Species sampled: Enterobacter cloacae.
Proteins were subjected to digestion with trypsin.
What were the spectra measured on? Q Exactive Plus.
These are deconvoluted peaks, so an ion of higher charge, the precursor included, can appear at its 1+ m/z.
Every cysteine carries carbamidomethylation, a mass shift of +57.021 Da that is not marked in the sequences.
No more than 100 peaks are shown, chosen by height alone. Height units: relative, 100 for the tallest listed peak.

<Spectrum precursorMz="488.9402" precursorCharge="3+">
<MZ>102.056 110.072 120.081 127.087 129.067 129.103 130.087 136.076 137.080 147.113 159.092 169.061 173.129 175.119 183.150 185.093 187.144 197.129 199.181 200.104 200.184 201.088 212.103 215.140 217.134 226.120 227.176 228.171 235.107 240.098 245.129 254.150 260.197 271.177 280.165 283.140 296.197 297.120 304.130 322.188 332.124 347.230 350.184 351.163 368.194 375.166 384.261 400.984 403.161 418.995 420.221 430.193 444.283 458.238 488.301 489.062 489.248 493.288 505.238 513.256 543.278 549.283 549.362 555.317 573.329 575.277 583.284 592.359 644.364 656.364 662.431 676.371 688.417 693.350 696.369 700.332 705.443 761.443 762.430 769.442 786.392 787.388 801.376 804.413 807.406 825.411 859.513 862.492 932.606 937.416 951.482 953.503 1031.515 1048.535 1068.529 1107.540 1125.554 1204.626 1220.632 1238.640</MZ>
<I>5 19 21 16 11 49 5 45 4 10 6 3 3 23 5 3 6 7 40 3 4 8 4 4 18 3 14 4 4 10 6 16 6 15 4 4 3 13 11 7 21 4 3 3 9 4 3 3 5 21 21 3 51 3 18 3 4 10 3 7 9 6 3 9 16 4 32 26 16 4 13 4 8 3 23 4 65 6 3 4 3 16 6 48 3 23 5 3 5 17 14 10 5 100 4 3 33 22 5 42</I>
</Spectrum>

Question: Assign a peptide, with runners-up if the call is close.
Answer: LLIGDKEIYGTSR
Assignment confidence: 0.99
Other possibilities: none

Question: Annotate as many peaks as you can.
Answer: y1 +R = 175.119 | y4 +GTS = 420.221 | y5 +Y = 583.284 | y6 +I = 696.369 | y7 +E = 825.411 | y8 +K = 953.503 | y9 +D = 1068.529 | y10 +G = 1125.554 | y11 +I = 1238.640 | y12 2+ +L = 676.371 | b2 +LL = 227.176 | b7 = 769.442 | y5-H2O 2+ = 283.140 | y7-H2O = 807.406 | y10-H2O = 1107.540 | y11-H2O = 1220.632 | a2 = 199.181 | int GDKE = 430.193 | immonium E = 102.056 | immonium Y = 136.076 | immonium Y M+1 = 137.080 | a2 M+1 = 200.184